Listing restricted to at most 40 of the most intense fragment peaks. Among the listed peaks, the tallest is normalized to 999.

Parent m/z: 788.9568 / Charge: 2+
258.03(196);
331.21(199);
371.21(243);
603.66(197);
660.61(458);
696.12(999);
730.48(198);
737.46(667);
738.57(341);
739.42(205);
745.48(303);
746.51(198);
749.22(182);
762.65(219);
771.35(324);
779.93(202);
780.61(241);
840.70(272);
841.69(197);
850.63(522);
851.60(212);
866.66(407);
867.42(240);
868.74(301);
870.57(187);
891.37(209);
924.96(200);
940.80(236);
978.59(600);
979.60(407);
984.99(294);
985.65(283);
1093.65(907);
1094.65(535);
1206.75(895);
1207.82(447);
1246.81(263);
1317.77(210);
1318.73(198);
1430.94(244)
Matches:
1. SVAIIDKIYQDAIK - confident
Monoisotopic mass: 1575.8872 Da | Intensity explained: 70% | Cleavages seen: 11 of 13 | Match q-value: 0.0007 | Protein's organism: Mesomycoplasma hyopneumoniae | Measured neutral mass: 1575.899 Da
Identified fragments: 258.03 [b3], 331.21 [y3], 371.21 [b4], 660.61 [y11^2], 696.12 [y12^2], 737.46 [y6], 738.57 [y6 M+1], 745.48 [y13^2], 779.93 [p-H2O^2], 840.70 [b8], 850.63 [y7], 851.60 [y7 M+1], 978.59 [y8], 979.60 [y8 M+1], 985.65 [b9-H2O], 1093.65 [y9], 1094.65 [y9 M+1], 1206.75 [y10], 1207.82 [y10 M+1], 1246.81 [b11], 1317.77 [b12], 1318.73 [b12 M+1], 1430.94 [b13]

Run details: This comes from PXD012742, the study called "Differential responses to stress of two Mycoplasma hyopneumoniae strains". Species listed for the study: Mesomycoplasma hyopneumoniae J and Mesomycoplasma hyopneumoniae 7448. Experimental condition: strain: 7448; treatment: control (no stress). Cleavage enzyme: trypsin. The spectra come from LTQ Orbitrap Elite, and fragmentation was by CID. MS2 resolution: low (0.5 m/z tolerance).